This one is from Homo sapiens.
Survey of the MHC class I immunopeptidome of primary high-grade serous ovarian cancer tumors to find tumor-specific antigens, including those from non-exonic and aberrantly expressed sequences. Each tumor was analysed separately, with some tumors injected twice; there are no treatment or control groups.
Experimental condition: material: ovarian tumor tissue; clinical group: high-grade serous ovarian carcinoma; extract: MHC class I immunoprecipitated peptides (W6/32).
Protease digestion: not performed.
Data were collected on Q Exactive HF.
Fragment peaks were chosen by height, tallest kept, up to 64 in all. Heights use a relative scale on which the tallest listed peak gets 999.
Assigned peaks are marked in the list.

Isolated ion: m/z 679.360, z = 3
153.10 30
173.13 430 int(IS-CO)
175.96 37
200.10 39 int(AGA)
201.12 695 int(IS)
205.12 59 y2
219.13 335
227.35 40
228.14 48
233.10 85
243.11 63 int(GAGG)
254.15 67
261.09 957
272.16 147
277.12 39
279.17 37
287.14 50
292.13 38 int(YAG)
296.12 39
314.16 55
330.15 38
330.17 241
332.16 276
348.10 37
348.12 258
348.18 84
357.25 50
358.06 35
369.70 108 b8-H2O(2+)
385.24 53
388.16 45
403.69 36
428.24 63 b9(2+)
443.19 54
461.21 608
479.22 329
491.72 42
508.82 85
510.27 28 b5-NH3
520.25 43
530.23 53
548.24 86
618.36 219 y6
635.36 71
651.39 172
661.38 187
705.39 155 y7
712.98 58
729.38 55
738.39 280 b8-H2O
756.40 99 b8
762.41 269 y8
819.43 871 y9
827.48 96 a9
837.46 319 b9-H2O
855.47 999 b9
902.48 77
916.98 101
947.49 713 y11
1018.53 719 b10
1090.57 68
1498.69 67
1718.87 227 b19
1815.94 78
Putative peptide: RPVSSAASVYAGAGGSGSRISV
Assignment confidence: 90%
Modifications: none | Elemental formula: C85H142N28O30 | Theoretical neutral mass: 2035.0447 Da | Intensity explained: 55% | Backbone bonds with an ion: 10 of 21 | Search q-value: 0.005 | Protein: Keratin, type I cytoskeletal 18 (KRT18, P05783) | Location: 27-48 | Protein's organism: Homo sapiens | Residues the ladder does not order: R1-S8, G12-A13, G17-R19, S21-V22